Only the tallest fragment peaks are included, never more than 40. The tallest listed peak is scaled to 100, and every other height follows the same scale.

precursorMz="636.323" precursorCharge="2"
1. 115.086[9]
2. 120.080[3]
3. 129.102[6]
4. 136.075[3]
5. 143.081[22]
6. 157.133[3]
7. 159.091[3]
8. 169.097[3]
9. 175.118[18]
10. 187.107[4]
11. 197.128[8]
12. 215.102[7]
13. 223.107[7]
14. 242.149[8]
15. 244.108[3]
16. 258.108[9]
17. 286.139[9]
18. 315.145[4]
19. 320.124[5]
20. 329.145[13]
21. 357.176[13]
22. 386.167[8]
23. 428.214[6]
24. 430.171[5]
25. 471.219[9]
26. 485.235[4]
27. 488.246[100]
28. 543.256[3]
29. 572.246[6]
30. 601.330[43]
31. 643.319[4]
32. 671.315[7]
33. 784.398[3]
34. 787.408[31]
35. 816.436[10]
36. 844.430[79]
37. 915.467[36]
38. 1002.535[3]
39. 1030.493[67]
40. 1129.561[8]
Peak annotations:
175.12 y1
488.25 y4
601.33 y5
787.41 y6
844.43 y7
915.47 y8
1030.49 y9
1129.56 y10
143.08 b2
242.15 b3
357.18 b4
428.21 b5
485.24 b6
671.32 b7
784.40 b8
471.22 y4-17
115.09 a2
643.32 a7
187.11 VD-28 internal
215.10 VD internal
244.11 GW internal
286.14 AVD internal
315.15 AGW internal
430.17 DAGW internal
159.09 imm W
Peptide matches:
1. AAVDAGWIPTDR: 99%
Modified residues: none | Elemental formula: C56H86N16O18 | Cleavages seen: 8 of 11 | Neutral mass: 1270.631 Da

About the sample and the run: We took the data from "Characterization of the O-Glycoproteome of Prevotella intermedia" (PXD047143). Species sampled: Prevotella intermedia ATCC 25611 = DSM 20706. Recorded for this sample: strain: ATCC 25611. Digestion enzyme: trypsin. Instrument of acquisition: Orbitrap Fusion Lumos.